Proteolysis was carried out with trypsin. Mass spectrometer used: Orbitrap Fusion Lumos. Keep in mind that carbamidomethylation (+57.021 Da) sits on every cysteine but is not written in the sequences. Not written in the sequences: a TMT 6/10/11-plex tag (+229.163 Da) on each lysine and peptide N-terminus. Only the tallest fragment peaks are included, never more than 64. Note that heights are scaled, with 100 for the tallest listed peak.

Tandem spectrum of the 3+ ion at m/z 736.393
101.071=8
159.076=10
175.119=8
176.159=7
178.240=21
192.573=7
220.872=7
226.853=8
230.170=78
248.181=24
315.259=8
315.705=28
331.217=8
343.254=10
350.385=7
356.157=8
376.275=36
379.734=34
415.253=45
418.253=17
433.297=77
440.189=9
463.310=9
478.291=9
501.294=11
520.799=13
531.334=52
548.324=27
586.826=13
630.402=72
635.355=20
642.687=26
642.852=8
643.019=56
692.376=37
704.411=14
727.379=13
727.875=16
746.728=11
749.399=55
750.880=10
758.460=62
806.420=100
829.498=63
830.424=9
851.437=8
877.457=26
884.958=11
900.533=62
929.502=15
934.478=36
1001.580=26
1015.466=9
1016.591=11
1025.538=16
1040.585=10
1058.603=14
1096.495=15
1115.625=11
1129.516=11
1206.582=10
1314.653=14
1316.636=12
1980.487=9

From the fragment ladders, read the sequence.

Precursor m/z 736.393 at 3+ works out to 2206.157 Da neutral mass.

y ions, from the C-terminus, starting at water plus a proton (19.018):
y1 376.275: +357.257 = K(+229.16)
y2 433.297: +57.022 = G
y3 548.324: +115.027 = possibly D
y4 635.355: +87.031 = S
y5 692.376: +57.021 = G
y6 749.399: +57.023 = G
y7 806.420: +57.021 = G
y8 877.457: +71.037 = A
y9 934.478: +57.021 = G
y? 1206.582: +272.104 = residues left unassigned
From the final y ion to the full peptide (MH+): 1000.58 = residues left unassigned

The b ladder begins at 1.007 (a proton) and is read from the N-terminus:
b1 331.217: +330.210 = T with the terminal +229.16
b2 418.253: +87.036 = S
b3 531.334: +113.081 = L/I
b4 630.402: +99.068 = V
b5 758.460: +128.058 = Q
b6 829.498: +71.038 = A
b7 900.533: +71.035 = A
b8 1001.580: +101.047 = T
b9 1058.603: +57.023 = G
b10 1115.625: +57.022 = G

Across the two ladders, b 1115.625 to the complement of y 934.478: 158.07 = possibly A + S, or G + T

Together the steps give TSLVQAATGG<158.07>GAGGGS<115.027>GK, with each open stretch written as its mass. L is written for L/I.

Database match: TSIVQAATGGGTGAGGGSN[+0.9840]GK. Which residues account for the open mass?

- GT: calculated 158.069, observed 158.07
- N[+0.9840]: calculated 115.027, observed 115.027
Calculated mass 2206.160 Da; observed 2206.157 Da.

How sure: near certain
Assignments: y1 at 376.275, y2 at 433.297, y3 at 548.324, y4 at 635.355, y5 at 692.376, y6 at 749.399, y7 at 806.420, y8 at 877.457, y9 at 934.478, y13 at 1206.582, b1 at 331.217, b2 at 418.253, b3 at 531.334, b4 at 630.402, b5 at 758.460, b6 at 829.498, b7 at 900.533, b8 at 1001.580, b9 at 1058.603, b10 at 1115.625, b9-H2O at 1040.585, internal TG at 159.076, imm. Q at 101.071, cleaved tag at 230.170